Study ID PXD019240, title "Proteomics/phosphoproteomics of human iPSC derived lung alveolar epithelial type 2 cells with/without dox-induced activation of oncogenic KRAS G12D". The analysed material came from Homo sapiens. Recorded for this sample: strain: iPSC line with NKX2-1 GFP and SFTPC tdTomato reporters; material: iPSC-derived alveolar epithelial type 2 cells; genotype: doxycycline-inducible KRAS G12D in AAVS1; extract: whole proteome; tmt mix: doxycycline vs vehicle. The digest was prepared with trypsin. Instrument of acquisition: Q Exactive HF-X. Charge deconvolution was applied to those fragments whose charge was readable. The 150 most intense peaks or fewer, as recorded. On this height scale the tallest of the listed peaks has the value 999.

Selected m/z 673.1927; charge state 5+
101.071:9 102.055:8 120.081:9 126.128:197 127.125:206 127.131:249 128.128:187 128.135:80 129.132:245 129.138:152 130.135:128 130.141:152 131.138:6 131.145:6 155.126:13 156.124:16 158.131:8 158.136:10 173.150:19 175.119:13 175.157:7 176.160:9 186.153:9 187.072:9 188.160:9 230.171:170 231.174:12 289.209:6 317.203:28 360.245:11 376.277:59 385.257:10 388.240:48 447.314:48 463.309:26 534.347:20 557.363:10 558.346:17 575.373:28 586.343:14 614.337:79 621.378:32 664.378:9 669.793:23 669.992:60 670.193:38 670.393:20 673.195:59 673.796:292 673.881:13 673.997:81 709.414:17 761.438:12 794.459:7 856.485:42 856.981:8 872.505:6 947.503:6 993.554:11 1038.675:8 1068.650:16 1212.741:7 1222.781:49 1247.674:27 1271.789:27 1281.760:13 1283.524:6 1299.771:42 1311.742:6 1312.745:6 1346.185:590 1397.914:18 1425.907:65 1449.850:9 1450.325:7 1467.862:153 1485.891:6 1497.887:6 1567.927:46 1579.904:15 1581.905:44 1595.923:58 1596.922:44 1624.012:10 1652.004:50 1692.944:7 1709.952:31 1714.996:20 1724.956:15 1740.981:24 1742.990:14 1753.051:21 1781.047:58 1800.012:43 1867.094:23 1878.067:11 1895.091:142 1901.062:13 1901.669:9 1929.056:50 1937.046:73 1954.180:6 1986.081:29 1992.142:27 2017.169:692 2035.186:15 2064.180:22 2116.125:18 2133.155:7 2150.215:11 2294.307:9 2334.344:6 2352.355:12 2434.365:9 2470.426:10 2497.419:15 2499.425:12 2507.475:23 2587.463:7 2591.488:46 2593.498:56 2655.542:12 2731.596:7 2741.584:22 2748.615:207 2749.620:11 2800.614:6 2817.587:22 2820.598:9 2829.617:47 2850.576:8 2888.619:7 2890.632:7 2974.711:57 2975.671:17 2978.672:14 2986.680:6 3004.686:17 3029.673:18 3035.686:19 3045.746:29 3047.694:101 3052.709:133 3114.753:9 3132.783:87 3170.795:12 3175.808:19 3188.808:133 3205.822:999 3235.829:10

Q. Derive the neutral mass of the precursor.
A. The neutral mass is 3360.927 Da, from (m/z − 1.00728) × 5.

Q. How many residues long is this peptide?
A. Its length is 21 residues.

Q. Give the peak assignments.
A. y1 +K[TMT6plex] 376.277, y2 +S 463.309, y3 +A 534.347, y4 +S 621.378, y7 +K[TMT6plex]FS 1212.741, y8 +S 1299.771, y10 +PA 1467.862, y11 +N 1581.905, y14 +PEE 1937.046, y15 +K[TMT6plex] 2294.307, y17 +PK[TMT6plex] 2748.615, y19 +PE 2974.711, y20 +A 3045.746, b1 +[TMT6plex]-S 317.203, b2 +A 388.240, b4 +PE 614.337, b6 +PK[TMT6plex] 1068.650, b7 +K[TMT6plex] 1425.907, b9 +PE 1652.004, b10 +E 1781.047, b11 +N 1895.091, b12 +P 1992.142, b14 +AS 2150.215, b15 +K[TMT6plex] 2507.475, b17 +FS 2741.584, b19^2 +SA 1450.325, b20 +S 2986.680, y8-H2O 1281.760, y10-H2O 1449.850, y12-H2O 1692.944, y17-NH3 2731.596, b11-NH3 1878.067, a1 289.209, a2 360.245, a4 586.343, a7 1397.914, a9 1624.012, a10 1753.051, a11 1867.094, precursor-NH3^5 669.793, precursor^5 673.195, internal PEPK[TMT6plex]K[TMT6plex] 1038.675, imm(E) 102.055, imm(F) 120.081, cleaved tag 230.171, reporter 126.128, reporter 127.125, reporter 127.131, reporter 128.128, reporter 128.135, reporter 129.132, reporter 129.138, reporter 130.135, reporter 130.141, reporter 131.138, reporter 131.145, cleaved tag 13C 231.174, precursor-NH3^5 13C 669.992, precursor-NH3^5 13C2 670.193, precursor-NH3^5 13C3 670.393, y17 13C 2749.620

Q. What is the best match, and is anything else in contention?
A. [TMT6plex]-SAPEPK[TMT6plex]K[TMT6plex]PEENPASK[TMT6plex]FSSASK[TMT6plex]
Estimated probability: 0.99

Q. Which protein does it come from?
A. Eukaryotic translation initiation factor 4B (EIF4B, P23588), residues 572 to 592.

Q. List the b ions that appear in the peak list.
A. b1, b2, b4, b6, b7, b9, b10, b11, b12, b14, b15, b17, b19 and b20.

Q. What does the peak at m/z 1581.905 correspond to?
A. m/z 1581.905 is labelled y11, which refers to the last 11 residues (NPASKFSSASK), charge 1+.

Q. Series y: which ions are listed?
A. y1, y2, y3, y4, y7, y8, y10, y11, y14, y15, y17, y19 and y20.